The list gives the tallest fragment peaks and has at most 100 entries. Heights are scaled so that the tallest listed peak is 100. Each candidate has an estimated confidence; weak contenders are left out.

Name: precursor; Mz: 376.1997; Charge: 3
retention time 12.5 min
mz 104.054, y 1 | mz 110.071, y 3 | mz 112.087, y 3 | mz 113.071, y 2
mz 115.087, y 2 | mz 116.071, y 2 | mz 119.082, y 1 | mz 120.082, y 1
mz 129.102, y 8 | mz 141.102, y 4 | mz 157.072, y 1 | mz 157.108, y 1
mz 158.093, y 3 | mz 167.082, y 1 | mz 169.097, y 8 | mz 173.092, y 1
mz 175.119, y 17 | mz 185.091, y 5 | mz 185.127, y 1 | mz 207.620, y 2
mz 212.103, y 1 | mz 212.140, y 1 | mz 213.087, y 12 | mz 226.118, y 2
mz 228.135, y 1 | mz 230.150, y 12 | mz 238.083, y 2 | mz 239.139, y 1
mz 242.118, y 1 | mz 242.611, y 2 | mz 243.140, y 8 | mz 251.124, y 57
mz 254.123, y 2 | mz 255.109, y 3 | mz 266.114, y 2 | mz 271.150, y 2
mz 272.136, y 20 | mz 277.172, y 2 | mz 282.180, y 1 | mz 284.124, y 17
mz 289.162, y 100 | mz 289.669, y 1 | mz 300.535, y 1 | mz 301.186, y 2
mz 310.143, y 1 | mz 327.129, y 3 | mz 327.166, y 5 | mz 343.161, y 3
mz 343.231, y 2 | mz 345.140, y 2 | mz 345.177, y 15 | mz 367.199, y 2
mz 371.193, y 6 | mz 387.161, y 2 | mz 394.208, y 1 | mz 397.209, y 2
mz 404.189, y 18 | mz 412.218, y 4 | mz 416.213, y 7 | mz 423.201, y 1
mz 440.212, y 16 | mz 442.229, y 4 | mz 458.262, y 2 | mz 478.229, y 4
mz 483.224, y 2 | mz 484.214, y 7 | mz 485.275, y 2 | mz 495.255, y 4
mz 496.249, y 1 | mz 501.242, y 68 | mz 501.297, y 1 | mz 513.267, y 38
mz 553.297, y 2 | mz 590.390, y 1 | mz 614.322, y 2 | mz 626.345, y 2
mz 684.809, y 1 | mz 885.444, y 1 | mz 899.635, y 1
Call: TKDPAIPDNR
Chance of being right: 99%
Mods: none; Molecular formula: C47H79N15O17; Error: -0.5 ppm; Bond coverage: 8 of 9; Residues whose order the peaks leave open: T1-K2
Peak assignments:
ion	m/z
y1	175.119
y2	289.162
y3	404.189
y4	501.242
y4^2	251.124
y5	614.322
b2	230.150
b3	345.177
b3^2	173.092
b4	442.229
b5	513.267
b6	626.345
y1-H2O	157.108
y1-NH3	158.093
y2-H2O	271.150
y2-NH3	272.136
y3-NH3	387.161
y4-NH3	484.214
y4-H2O^2	242.118
y4-NH3^2	242.611
b2-H2O	212.140
b3-H2O	327.166
b5-H2O	495.255
a5	485.275
int PA-CO	141.102
int PA	169.097
int DP-CO	185.091
int AI	185.127
int DP	213.087
int PAI	282.180
int DPA	284.124
int PDN	327.129
int DPAI	397.209
int KDPA	412.218
int IPDN	440.212
immonium R-NH3	112.087

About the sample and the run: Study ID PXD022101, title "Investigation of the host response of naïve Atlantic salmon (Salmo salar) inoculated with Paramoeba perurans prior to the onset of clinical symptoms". In terms of species, the sample is from Salmo salar. Sample details: material: blood serum. Digested with trypsin. Fragmentation was carried out by HCD, with Q Exactive as the instrument.